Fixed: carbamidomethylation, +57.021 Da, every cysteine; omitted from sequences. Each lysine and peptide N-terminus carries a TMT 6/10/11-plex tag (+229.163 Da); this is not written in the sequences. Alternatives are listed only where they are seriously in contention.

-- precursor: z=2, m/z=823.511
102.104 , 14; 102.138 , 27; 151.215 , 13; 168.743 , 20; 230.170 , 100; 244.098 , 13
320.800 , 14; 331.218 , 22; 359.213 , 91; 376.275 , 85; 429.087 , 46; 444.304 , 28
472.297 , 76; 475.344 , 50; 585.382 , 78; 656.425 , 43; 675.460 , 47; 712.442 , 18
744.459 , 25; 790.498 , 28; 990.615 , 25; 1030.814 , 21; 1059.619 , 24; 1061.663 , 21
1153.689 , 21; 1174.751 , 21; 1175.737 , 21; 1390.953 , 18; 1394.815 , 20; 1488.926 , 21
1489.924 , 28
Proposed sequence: ELLASIDSLVK [confident]
Modified residues: only the fixed ones | Molecular formula: C69[13C]8H134N14[15N]2O22 | Intensity explained: 53% | Backbone bonds with an ion: 6 of 10 | From protein: Nucleotide exchange factor SIL1 (Sil1, Q6P6S4) | Species: Rattus norvegicus
Peak labels: y1 = 376.275, y2 = 475.344, y4 = 675.460, b1 = 359.213, b2 = 472.297, b3 = 585.382, a1 = 331.218, a2 = 444.304, tag ion = 230.170

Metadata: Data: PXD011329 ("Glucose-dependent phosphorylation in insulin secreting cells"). The sample comes from Rattus norvegicus. Sample details: strain: INS-1E; material: cell lysate; medium: Krebs-Ringer bicarbonate HEPES buffer; multiplexed conditions: high glucose 16.7 mM and low glucose 2.5 mM at 5, 30 and 60 min. Enzyme used for proteolysis: trypsin. Recorded on LTQ Orbitrap Elite.